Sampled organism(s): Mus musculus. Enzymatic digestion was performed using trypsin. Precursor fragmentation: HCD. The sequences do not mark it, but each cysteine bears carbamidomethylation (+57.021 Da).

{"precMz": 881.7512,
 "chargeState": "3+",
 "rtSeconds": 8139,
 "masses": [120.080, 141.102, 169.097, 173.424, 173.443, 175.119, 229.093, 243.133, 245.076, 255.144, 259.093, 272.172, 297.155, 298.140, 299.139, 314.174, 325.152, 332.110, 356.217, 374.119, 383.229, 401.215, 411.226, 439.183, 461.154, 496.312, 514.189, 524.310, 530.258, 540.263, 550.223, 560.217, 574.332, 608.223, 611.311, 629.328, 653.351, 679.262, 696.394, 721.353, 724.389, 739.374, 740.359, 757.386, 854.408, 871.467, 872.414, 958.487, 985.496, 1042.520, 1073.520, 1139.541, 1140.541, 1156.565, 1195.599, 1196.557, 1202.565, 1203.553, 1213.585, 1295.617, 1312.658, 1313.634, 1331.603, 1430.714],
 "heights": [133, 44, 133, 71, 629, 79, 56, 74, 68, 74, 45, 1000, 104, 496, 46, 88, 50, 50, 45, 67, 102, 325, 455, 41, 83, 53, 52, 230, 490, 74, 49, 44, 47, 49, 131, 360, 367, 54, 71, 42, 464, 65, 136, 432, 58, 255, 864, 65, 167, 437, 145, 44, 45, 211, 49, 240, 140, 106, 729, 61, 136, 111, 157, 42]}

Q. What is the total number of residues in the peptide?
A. 24 amino acid residues.

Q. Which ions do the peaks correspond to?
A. {"120.080": "imm(F)", "141.102": "a2", "169.097": "b2", "175.119": "y1", "229.093": "internal GNG", "243.133": "internal EI", "245.076": "internal DE", "255.144": "y2-NH3", "259.093": "internal EE", "272.172": "y2", "298.140": "b3", "314.174": "internal AEI", "332.110": "internal SDE", "356.217": "internal EIL", "374.119": "internal DEE", "383.229": "a4", "401.215": "y3", "411.226": "b4", "461.154": "internal SDEE", "496.312": "a5", "524.310": "b5", "530.258": "y4", "611.311": "y5-H2O", "629.328": "y5", "653.351": "b6", "696.394": "a7", "721.353": "y13++", "724.389": "b7", "739.374": "y6-H2O", "740.359": "y6-NH3", "757.386": "y6", "854.408": "y7-H2O", "871.467": "b8", "872.414": "y7", "958.487": "b9", "985.496": "y8", "1042.520": "y9", "1073.520": "b10", "1139.541": "y10-NH3", "1140.541": "y10-NH3 isotope", "1156.565": "y10", "1196.557": "y11-NH3", "1202.565": "b11", "1213.585": "y11", "1295.617": "y12-NH3", "1312.658": "y12", "1331.603": "b12"}

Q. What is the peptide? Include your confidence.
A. {"PAEILEAFSDEEVGNGLDQVEEPR": "99%"}